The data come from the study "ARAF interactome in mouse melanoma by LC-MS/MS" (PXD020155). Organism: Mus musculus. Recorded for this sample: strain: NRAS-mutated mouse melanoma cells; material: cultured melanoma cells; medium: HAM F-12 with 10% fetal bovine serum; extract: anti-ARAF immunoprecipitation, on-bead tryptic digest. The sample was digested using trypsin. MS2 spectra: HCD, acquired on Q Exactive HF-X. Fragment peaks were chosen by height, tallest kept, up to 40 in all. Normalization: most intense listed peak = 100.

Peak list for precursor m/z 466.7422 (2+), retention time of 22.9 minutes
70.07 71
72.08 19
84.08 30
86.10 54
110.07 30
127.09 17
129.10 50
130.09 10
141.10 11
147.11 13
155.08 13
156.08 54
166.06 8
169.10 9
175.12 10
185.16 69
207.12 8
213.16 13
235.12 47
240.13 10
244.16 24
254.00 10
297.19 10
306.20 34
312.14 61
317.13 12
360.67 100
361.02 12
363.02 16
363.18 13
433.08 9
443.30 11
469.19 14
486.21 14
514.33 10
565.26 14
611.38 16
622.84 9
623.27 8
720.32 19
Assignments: 156.08 y1+ +H, 486.21 y4+ +QMA, 623.27 y5+ +H, 312.14 y5++, 720.32 y6+ +P, 360.67 y6++, 213.16 b2+ +LV, 469.19 y4-NH3+, 185.16 a2+, 207.12 int. PH-CO, 235.12 int. PH, 363.18 int. PHQ, 565.26 int. PHQMA, 70.07 Imm-P, 72.08 Imm-V, 86.10 Imm-L/I, 110.07 Imm-H
Best candidate: LVPHQMAH (prob. 98%)
Modifications: none
Formula: C41H65N13O10S
Error: +0.0 ppm
Matched intensity: 63%
Bonds covered: 4 of 7
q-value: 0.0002
Observed mass: 931.470 Da